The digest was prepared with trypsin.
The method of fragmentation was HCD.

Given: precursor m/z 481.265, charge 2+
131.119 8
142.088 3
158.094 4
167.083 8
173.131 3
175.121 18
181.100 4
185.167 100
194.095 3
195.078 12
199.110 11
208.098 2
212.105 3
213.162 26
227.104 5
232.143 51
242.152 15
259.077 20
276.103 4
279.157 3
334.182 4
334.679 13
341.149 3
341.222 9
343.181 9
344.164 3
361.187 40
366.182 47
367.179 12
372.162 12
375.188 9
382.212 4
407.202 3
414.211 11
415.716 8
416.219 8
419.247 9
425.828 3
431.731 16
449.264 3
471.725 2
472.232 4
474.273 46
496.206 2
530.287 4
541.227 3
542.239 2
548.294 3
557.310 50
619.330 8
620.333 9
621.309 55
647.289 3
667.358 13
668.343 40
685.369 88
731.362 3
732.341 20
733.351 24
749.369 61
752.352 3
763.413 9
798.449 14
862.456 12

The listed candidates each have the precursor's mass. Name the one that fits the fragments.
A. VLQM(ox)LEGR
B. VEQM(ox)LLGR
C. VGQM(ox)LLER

Option A. Match counts for b and y ions: 11 for A, 4 for B and 3 for C.

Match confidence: 99%
Interpreted peaks: 158.09 = y1-NH3, 175.12 = y1, 185.17 = a2, 213.16 = b2, 232.14 = y2, 242.15 = internal LQ, 276.10 = internal QM(ox), 341.22 = b3, 361.19 = y3, 366.18 = y6-H2O++, 375.19 = y6++, 431.73 = y7++, 449.26 = precursor-CH4SO++, 474.27 = y4, 557.31 = y5-CH4SO, 621.31 = y5, 685.37 = y6-CH4SO, 731.36 = y6-H2O, 732.34 = y6-NH3, 749.37 = y6, 798.45 = y7-CH4SO, 862.46 = y7